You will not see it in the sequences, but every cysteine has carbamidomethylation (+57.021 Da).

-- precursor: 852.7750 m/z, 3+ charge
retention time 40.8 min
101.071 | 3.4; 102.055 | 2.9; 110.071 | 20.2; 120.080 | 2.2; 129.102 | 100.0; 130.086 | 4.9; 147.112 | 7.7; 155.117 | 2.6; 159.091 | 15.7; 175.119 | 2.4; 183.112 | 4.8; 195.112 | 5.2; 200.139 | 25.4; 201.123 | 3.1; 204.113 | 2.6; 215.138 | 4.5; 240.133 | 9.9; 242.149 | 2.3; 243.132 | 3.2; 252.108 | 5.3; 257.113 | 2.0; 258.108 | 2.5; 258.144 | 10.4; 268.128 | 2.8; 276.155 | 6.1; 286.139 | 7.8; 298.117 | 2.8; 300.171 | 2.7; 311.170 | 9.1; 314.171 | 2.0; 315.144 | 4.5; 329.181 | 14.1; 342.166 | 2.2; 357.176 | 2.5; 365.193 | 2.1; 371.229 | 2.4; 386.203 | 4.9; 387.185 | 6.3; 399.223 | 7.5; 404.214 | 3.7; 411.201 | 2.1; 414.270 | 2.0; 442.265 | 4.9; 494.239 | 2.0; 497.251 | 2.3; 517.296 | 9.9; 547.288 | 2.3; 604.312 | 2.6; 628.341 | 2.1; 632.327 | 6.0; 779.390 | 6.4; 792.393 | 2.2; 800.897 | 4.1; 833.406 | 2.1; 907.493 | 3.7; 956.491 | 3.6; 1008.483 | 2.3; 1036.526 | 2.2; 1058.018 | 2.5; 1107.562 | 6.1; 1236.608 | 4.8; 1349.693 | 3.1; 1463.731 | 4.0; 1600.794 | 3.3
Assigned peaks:
imm(Q)	101.071
imm(E)	102.055
imm(H)	110.071
imm(F)	120.080
y1-H2O	129.102
y1-NH3	130.086
y1	147.112
imm(W)	159.091
b2-NH3	183.112
b2	200.139
internal SI	201.123
internal EL-CO	215.138
internal LQ	242.149
internal EL	243.132
internal HN	252.108
internal QE	258.108
y2-H2O	258.144
y2	276.155
internal LW	300.171
b3-H2O	311.170
internal LEA	314.171
internal WQ	315.144
b3	329.181
internal NLE	357.176
internal IHN	365.193
internal KEL	371.229
y3-H2O	386.203
y3-NH3	387.185
y3	404.214
a4	414.270
b4	442.265
y4	517.296
b9 2+	547.288
b10 2+	604.312
b5	628.341
y5	632.327
y6	779.390
y13-NH3 2+	792.393
y13 2+	800.897
y7	907.493
y8	1036.526
y17 2+	1058.018
y9	1107.562
y10	1236.608
y11	1349.693
y12	1463.731
y13	1600.794
What it could be:
1) AKELWQSIHNLEAEKFDLQEK - secure, 99%
Mods: none; Precursor error: +0.5 ppm; Matched intensity: 85%; Bond coverage: 17 of 20; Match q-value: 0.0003; Protein match: Troponin T, cardiac muscle (Tnnt2, P50752); Location: 246-266

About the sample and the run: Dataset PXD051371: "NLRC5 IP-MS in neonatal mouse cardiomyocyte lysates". organism=Mus musculus. Cleaved with trypsin. Recorded with HCD fragmentation (instrument: Q Exactive HF).